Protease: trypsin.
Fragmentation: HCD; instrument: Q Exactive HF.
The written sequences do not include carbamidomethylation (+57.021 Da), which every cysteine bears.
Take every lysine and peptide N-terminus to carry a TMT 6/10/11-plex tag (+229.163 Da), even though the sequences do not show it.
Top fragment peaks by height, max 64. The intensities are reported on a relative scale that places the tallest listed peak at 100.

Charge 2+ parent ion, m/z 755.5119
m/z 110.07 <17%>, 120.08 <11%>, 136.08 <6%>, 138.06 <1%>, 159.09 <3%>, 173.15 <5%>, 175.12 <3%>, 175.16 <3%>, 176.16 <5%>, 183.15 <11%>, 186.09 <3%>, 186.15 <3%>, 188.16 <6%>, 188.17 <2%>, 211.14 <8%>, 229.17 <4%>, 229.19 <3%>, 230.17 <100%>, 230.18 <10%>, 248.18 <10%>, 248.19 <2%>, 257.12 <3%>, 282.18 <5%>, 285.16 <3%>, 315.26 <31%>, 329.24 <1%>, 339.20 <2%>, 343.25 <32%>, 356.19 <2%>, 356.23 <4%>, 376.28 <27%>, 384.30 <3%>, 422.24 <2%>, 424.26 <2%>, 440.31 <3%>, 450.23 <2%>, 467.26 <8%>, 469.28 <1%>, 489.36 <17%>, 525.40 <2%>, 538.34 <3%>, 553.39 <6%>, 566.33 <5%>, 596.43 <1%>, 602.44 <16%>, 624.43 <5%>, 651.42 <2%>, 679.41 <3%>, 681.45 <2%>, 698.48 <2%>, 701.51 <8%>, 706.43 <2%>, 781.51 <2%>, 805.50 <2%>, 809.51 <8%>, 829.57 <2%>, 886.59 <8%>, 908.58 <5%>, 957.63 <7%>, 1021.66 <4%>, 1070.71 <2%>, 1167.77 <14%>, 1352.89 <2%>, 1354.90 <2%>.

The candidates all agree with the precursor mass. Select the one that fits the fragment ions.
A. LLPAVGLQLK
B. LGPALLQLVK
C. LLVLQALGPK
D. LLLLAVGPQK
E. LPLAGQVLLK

E.

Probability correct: 99%
Peak assignments: y1 at 376.28 | y2 at 489.36 | y3 at 602.44 | y4 at 701.51 | y5 at 829.57 | y6 at 886.59 | y7 at 957.63 | y8 at 1070.71 | y9 at 1167.77 | b1 at 343.25 | b2 at 440.31 | b3 at 553.39 | b4 at 624.43 | b5 at 681.45 | b6 at 809.51 | b7 at 908.58 | b8 at 1021.66 | a1 at 315.26 | a3 at 525.40 | a4 at 596.43 | a6 at 781.51 | internal PL-CO at 183.15 | internal GQ at 186.09 | internal PL at 211.14 | internal AGQ at 257.12 | internal PLA at 282.18 | internal GQV at 285.16 | internal PLAG at 339.20 | internal AGQV at 356.19 | internal PLAGQ at 467.26 | internal PLAGQV at 566.33 | cleaved tag at 230.17